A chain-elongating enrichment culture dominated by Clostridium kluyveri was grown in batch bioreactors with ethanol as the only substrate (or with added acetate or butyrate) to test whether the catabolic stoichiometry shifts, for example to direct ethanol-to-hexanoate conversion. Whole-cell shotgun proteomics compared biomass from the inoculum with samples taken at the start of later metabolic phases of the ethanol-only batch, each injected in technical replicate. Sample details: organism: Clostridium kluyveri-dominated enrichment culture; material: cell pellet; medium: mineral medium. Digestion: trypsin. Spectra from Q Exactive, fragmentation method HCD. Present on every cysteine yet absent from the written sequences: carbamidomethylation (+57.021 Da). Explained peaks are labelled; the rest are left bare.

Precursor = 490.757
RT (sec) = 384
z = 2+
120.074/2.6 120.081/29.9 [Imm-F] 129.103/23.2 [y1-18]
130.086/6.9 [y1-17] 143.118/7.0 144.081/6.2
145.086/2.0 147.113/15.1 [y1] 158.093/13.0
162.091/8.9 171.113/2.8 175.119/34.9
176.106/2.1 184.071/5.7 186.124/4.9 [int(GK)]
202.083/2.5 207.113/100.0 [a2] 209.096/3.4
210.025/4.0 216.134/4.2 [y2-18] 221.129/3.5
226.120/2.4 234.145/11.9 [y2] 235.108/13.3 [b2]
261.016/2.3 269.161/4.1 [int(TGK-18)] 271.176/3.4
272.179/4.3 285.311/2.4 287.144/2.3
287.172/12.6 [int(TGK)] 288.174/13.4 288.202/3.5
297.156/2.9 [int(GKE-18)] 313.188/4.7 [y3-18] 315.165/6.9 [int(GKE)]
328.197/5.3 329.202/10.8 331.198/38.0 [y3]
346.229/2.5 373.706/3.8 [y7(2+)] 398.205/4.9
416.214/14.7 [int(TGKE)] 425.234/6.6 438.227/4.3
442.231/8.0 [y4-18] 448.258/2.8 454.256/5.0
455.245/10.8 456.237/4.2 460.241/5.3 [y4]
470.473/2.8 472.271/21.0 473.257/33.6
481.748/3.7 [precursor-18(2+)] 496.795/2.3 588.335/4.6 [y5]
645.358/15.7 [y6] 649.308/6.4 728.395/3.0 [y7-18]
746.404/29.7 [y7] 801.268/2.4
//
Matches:
- SFTGKEPSK: 99%
Elemental formula: C43H69N11O15; Calculated mass: 979.4975 Da; Intensity explained: 59%; Backbone bonds with an ion: 7 of 8; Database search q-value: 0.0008; Measured neutral mass: 979.499 Da; Order not shown by the fragments: S1-F2